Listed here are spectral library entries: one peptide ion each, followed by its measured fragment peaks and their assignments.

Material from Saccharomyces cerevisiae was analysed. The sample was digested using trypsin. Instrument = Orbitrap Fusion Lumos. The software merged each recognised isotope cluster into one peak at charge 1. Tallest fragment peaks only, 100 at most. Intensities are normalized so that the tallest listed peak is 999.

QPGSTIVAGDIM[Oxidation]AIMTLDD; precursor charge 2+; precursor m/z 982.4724
184.41 51
185.13 48 internal AI
187.14 260 internal TI-CO
210.09 65
215.08 106 internal MT-H2O
215.14 193 internal TI
219.08 97 internal M[Oxidation]A
227.46 59
229.12 153 internal DI
233.10 139 internal MT
245.13 75
249.07 235 y2
258.15 88
290.40 74
308.46 72
328.17 219
328.74 65
330.17 89 internal TLD
362.11 69
362.16 112 y3
418.17 258
436.18 204
461.21 127 internal MTLD
471.62 86
504.21 194
520.28 182
549.27 191
567.28 206 b6-NH3
575.25 86
581.75 80
584.30 113 b6
594.24 90 y5
603.28 75
665.36 122 b7-H2O
666.35 273 b7-NH3
674.32 118
683.37 289 b7
750.50 76
754.41 90 b8
760.24 81
787.41 81
805.42 76
884.73 73
908.45 203 b10-H2O
926.46 413 b10
964.56 220
1021.55 100
1022.53 80
1030.54 110
1039.54 467 b11
1058.05 70
1168.57 541 b12-H2O
1186.58 872 b12
1239.61 151 b13-H2O
1240.59 145 b13-NH3
1257.62 999 b13
1345.66 95
1353.70 90
Estimated probability: 99%